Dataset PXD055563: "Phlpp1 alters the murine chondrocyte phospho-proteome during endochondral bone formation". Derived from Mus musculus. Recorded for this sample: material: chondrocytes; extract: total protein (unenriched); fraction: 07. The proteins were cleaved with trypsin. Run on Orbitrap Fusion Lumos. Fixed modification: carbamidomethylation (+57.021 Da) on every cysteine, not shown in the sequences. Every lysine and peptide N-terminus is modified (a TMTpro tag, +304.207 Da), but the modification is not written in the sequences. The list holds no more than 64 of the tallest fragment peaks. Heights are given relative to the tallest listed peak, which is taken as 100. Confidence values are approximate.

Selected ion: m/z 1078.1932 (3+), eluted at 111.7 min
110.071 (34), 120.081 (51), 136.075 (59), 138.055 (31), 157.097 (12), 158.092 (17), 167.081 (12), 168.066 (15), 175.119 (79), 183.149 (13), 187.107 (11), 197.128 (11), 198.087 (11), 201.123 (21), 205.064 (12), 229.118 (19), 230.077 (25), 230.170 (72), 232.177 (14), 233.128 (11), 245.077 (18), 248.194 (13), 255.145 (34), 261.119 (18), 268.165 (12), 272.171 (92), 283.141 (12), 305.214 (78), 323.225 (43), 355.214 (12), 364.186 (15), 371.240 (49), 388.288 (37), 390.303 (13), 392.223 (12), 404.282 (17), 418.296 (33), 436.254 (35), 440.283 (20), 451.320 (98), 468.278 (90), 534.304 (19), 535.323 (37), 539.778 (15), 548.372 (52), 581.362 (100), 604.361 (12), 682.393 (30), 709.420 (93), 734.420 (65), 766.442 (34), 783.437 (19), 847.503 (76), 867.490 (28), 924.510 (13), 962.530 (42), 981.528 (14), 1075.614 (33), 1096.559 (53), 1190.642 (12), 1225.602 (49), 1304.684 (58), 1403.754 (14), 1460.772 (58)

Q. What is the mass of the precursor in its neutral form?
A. Take the m/z, subtract 1.00728, multiply what remains by 3, and you get 3231.558 Da.

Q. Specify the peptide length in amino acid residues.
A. The peptide has 27 residues.

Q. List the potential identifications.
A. YIQGTGGDEVDDSMGVNDIDISLYVPR - 0.99

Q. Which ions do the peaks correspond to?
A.
175.119: y1
272.171: y2
371.240: y3
534.304: y4
734.420: y6
847.503: y7
962.530: y8
1075.614: y9
1190.642: y10
1304.684: y11
1403.754: y12
1460.772: y13
468.278: b1
581.362: b2
709.420: b3
766.442: b4
867.490: b5
924.510: b6
981.528: b7
1096.559: b8
1225.602: b9
158.092: y1-NH3
255.145: y2-NH3
440.283: a1
157.097: int GV
197.128: int VP
201.123: int IS
229.118: int EV
230.077: int ND
245.077: int DE
364.186: int SLY
136.075: Y immonium
305.214: cleaved tag